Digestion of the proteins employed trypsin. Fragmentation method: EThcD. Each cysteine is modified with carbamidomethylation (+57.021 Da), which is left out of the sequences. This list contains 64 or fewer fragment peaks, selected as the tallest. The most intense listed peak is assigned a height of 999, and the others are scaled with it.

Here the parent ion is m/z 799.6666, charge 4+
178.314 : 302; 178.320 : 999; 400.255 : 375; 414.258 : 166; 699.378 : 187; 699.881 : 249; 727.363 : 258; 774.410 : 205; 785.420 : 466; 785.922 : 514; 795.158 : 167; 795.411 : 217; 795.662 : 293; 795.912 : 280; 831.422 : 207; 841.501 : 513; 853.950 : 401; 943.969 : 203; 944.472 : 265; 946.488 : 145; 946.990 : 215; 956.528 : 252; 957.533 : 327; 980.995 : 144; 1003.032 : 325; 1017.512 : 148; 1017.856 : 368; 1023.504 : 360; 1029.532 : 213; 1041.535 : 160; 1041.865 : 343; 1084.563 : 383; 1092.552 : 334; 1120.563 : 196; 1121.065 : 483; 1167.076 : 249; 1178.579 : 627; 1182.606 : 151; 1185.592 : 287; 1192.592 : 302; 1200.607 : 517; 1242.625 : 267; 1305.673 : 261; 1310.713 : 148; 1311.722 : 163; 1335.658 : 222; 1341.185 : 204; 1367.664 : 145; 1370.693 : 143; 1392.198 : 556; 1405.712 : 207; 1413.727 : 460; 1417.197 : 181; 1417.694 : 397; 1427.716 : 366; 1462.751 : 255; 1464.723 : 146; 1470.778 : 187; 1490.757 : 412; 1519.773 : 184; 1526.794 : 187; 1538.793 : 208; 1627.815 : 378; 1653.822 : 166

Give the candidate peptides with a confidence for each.
1) QAGIEASQVQYLNAHATSTPVGDKGELAAIR: 0.99

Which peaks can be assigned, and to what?
414.258 is z4, 699.378 is z14^2, 699.881 is z14^2 iso1, 785.420 is z16^2, 785.922 is z16^2 iso1, 795.158 is prec-18^4, 795.411 is prec-17^4, 795.662 is prec-17^4 iso1, 795.912 is prec-17^4 iso2, 841.501 is z8, 853.950 is z17^2, 943.969 is c18^2, 944.472 is c18^2 iso1, 946.488 is z19^2, 946.990 is z19^2 iso1, 956.528 is z9, 957.533 is z9+1, 1003.032 is z20^2, 1017.856 is z30^3, 1029.532 is c10, 1084.563 is z21^2, 1092.552 is c21^2, 1121.065 is c22^2, 1178.579 is c23^2, 1192.592 is c11, 1242.625 is c24^2, 1305.673 is c12, 1310.713 is z13, 1311.722 is z13+1, 1335.658 is c26^2, 1341.185 is z26^2, 1392.198 is c27^2, 1405.712 is z27^2, 1413.727 is y27^2, 1427.716 is c28^2, 1490.757 is c14, 1519.773 is c30^2, 1627.815 is c15

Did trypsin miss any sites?
The sequence shows 1: after K24.

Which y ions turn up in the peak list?
y27.

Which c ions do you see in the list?
c10, c11, c12, c14, c15, c18, c21, c22, c23, c24, c26, c27, c28 and c30.